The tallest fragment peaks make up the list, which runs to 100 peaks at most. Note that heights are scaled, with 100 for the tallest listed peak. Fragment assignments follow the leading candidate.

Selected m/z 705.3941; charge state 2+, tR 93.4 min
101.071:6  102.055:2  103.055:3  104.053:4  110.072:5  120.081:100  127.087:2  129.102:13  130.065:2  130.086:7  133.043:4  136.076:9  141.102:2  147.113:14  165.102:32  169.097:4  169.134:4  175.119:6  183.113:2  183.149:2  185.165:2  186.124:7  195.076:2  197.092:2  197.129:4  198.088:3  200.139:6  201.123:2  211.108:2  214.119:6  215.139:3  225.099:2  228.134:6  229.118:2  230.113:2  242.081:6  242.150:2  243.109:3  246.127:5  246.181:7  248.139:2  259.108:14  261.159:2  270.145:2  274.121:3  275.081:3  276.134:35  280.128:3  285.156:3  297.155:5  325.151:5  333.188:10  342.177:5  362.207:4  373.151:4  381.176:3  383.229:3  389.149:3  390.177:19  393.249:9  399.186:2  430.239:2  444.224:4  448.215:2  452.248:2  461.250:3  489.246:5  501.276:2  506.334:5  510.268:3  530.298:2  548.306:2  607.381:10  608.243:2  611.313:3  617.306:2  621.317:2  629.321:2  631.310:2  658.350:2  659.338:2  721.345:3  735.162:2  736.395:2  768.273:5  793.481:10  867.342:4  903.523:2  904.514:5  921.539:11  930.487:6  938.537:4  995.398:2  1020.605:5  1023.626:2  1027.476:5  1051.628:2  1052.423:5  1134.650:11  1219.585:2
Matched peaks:
- y1, 147.113
- y2, 246.181
- y3, 393.249
- y4, 506.334
- y5, 607.381
- y7, 793.481
- y8, 921.539
- y9, 1020.605
- y10, 1134.650
- b2, 276.134
- b3, 390.177
- b4, 489.246
- b5, 617.306
- y1-H2O, 129.102
- y1-NH3, 130.086
- y8-H2O, 903.523
- y8-NH3, 904.514
- b2-NH3, 259.108
- b3-NH3, 373.151
- a2, 248.139
- a4, 461.250
- int. VT-H2O, 183.113
- int. NV-CO, 186.124
- int. TL-H2O, 197.129
- int. VQ-CO, 200.139
- int. VT, 201.123
- int. NV, 214.119
- int. TL, 215.139
- int. VQ, 228.134
- int. QN, 243.109
- int. LF, 261.159
- int. QNV, 342.177
- int. TLF, 362.207
- Q immonium, 101.071
- F immonium, 120.081
Leading candidate: FQNVQSVTLFVK (confidence 99%)
Modifications: none
Chemical formula: C66H104N16O18
Protein match: Thioredoxin-like protein 1 (txnl1, A0A8C4DQ79)
Neutral mass: 1408.774 Da

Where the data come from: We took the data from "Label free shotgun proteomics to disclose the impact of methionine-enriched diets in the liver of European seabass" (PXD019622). The analysed material came from Dicentrarchus labrax. Sample details: material: liver; time: 85 days of feeding. Proteolysis was carried out with trypsin. The measurements were made on Q Exactive.